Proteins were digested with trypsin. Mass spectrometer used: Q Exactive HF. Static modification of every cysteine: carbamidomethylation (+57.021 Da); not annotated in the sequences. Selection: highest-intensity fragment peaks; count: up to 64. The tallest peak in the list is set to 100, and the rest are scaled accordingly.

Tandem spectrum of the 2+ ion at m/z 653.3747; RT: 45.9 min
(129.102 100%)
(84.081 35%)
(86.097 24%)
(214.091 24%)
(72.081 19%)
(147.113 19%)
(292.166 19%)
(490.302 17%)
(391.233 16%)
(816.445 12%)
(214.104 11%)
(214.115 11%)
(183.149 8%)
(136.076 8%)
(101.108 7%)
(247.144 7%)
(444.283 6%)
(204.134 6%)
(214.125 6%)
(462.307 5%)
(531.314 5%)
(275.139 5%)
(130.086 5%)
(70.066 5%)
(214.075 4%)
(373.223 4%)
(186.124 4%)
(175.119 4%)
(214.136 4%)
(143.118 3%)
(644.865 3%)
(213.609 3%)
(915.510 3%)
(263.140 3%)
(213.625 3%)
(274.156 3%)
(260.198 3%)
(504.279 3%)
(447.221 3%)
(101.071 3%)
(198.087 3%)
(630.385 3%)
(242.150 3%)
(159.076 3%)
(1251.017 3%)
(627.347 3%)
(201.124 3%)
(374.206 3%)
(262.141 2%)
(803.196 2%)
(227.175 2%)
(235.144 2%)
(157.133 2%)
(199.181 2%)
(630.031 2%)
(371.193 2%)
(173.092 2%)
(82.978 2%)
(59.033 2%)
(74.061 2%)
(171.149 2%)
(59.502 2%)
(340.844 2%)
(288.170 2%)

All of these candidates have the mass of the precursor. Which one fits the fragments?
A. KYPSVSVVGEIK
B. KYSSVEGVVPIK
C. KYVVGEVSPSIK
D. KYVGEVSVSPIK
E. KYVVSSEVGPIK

C, that is, KYVVGEVSPSIK. The number of matched b and y ions is 3 for A, 3 for B, 10 for C, 7 for D and 7 for E.

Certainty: 99%
Matched peaks: 129.102: y1-H2O; 84.081: imm(K-NH3); 86.097: imm(L/I); 72.081: imm(V); 147.113: y1; 292.166: b2; 490.302: b4; 391.233: b3; 816.445: y8; 136.076: imm(Y); 101.108: a1; 444.283: y4; 462.307: a4; 531.314: y5; 275.139: b2-NH3; 130.086: y1-NH3; 70.066: imm(P); 373.223: b3-H2O; 644.865: precursor-NH3++; 915.510: y9; 274.156: b2-H2O; 260.198: y2; 630.385: y6; 374.206: b3-NH3; 371.193: int. VSPS